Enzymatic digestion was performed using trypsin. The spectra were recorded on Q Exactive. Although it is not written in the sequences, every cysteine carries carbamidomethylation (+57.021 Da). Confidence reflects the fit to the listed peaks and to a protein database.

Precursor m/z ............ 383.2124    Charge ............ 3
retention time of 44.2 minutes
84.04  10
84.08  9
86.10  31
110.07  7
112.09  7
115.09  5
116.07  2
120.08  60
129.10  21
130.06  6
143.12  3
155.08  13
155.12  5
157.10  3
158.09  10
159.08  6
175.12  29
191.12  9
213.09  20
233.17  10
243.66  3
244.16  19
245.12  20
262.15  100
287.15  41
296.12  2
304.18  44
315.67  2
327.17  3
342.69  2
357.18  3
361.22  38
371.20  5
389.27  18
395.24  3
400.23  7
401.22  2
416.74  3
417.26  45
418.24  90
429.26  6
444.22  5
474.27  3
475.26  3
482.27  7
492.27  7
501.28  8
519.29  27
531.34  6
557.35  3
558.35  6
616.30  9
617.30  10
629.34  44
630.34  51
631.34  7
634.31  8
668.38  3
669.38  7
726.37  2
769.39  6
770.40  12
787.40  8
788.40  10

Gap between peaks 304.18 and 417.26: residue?
The gap equals 113.08 and corresponds to leucine or isoleucine (L/I), which has a residue mass of 113.08.

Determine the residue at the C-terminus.
Residue: arginine (R).

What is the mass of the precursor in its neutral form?
Subtract 1.00728 from the m/z and multiply the result by 3: 1146.615 Da.

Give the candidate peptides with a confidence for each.
  FRLPDTGVSR, 99%

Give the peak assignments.
86.10: Imm-L/I
112.09: Imm-R-17
120.08: Imm-F
129.10: internal-GV-28
157.10: internal-GV
158.09: y1-17
159.08: internal-TG
175.12: y1
213.09: internal-PD
245.12: y2-17
262.15: y2
287.15: b2-17
304.18: b2
357.18: b6-17^2
361.22: y3
389.27: a3
400.23: b3-17
401.22: y4-17
417.26: b3
418.24: y4
482.27: internal-RLPD
501.28: y5-18
519.29: y5
616.30: y6-18
629.34: b5
634.31: y6
769.39: b7-18

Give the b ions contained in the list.
b2, b3 and b5.